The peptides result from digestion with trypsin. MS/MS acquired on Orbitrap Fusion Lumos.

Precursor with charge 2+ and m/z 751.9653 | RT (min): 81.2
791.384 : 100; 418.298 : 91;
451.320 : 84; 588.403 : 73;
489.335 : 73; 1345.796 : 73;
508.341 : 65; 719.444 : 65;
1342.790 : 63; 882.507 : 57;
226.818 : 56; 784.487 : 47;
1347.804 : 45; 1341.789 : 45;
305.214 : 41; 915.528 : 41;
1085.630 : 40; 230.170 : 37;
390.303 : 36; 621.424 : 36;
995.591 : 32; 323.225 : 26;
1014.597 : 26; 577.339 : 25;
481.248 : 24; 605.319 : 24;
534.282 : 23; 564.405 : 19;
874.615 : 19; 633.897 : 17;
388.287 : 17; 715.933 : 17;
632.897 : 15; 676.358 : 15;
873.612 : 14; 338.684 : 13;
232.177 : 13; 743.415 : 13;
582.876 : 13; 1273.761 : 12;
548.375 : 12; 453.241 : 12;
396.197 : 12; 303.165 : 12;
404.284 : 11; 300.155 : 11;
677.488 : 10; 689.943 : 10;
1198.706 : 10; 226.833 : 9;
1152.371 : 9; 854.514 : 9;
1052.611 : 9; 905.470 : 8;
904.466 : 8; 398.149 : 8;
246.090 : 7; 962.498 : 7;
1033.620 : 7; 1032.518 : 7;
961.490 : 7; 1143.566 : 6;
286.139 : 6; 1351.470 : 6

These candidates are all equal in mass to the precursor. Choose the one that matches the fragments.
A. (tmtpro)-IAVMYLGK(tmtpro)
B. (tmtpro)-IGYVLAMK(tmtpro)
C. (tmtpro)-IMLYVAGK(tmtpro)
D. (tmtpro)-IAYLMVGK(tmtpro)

(tmtpro)-IAVMYLGK(tmtpro) (A). The number of matched b and y ions is 14 for A, 4 for B, 6 for C and 8 for D.

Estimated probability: 0.99
Ion assignments:
* 418.298 = b1
* 451.320 = y1
* 588.403 = b3
* 489.335 = b2
* 508.341 = y2
* 719.444 = b4
* 882.507 = b5
* 784.487 = y4
* 305.214 = cleaved tag
* 915.528 = y5
* 1085.630 = y7
* 390.303 = a1
* 621.424 = y3
* 995.591 = b6
* 1014.597 = y6
* 854.514 = a5
* 1052.611 = b7